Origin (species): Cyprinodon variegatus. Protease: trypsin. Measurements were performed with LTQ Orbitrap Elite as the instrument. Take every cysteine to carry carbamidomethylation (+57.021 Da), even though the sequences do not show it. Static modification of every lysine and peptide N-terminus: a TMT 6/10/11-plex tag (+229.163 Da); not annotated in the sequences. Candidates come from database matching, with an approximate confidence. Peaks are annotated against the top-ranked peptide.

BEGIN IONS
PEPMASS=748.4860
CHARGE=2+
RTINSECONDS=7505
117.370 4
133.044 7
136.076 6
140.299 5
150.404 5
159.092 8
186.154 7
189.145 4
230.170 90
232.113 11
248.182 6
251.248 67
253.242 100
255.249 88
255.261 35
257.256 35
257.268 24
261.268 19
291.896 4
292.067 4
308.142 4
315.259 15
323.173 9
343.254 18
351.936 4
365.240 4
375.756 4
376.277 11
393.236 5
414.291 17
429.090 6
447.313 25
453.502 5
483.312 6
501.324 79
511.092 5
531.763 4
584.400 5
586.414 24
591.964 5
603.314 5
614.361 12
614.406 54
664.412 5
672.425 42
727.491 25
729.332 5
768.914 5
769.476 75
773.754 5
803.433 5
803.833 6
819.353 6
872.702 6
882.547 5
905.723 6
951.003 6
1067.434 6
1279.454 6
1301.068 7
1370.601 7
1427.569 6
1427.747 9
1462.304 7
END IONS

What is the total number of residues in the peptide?
It has 10 residues.

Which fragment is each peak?
230.170 (whole tag), 315.259 (a1), 323.173 (int(PPQ)), 343.254 (b1), 376.277 (y1), 414.291 (b2), 447.313 (y2), 483.312 (b3-H2O), 501.324 (b3), 586.414 (a4), 614.406 (b4), 672.425 (y4), 727.491 (b5), 769.476 (y5)

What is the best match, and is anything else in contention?
IASLLPPQAK
Chance of being right: 0.99

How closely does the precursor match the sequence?
Theoretical m/z = 748.4842, thus error = +2.3 ppm.

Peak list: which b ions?
b1, b2, b3, b4 and b5.

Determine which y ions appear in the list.
y1, y2, y4 and y5.